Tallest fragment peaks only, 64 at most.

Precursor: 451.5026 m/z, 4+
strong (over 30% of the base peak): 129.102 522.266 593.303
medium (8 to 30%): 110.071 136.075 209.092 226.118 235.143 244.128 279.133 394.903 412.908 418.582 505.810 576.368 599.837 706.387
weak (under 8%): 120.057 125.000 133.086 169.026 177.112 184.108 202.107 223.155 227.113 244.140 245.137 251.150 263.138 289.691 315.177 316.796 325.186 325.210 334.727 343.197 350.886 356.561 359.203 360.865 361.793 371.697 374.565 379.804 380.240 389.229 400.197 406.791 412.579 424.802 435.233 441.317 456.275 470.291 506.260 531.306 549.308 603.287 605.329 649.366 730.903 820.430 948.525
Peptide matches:
#1 DKVYVHLKNLASRPY | very strong
Theoretical neutral mass: 1801.9839 Da; Precursor error: -1.4 ppm; Share of listed intensity explained: 58%; Bond coverage: 12 of 14; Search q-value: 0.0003
Labelled peaks: 279.133: y2; 435.233: y3; 522.266: y4; 593.303: y5; 706.387: y6; 820.430: y7; 948.525: y8; 531.306: y9++; 599.837: y10++; 649.366: y11++; 730.903: y12++; 244.128: b2; 343.197: b3; 506.260: b4; 605.329: b5; 371.697: b6++; 549.308: b9++; 226.118: b2-H2O; 325.186: b3-H2O; 223.155: int(HL-CO); 235.143: int(VY-CO); 244.140: int(SR); 251.150: int(HL); 263.138: int(VY); 315.177: int(ASR); 400.197: int(YVH); 110.071: immonium H; 136.075: immonium Y

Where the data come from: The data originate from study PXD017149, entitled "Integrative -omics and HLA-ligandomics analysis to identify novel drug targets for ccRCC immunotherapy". Organism(s): Homo sapiens. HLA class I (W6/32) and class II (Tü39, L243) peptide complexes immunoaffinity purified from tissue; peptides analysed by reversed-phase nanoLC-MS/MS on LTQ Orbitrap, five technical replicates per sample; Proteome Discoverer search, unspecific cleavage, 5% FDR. Recorded for this sample: material: tumor tissue; clinical group: clear cell renal cell carcinoma; extract: HLA class II peptides (Tü39 and L243 immunoprecipitation). The peptides under study were measured in the absence of a protease digestion step. Instrument: LTQ Orbitrap (fragmentation by HCD).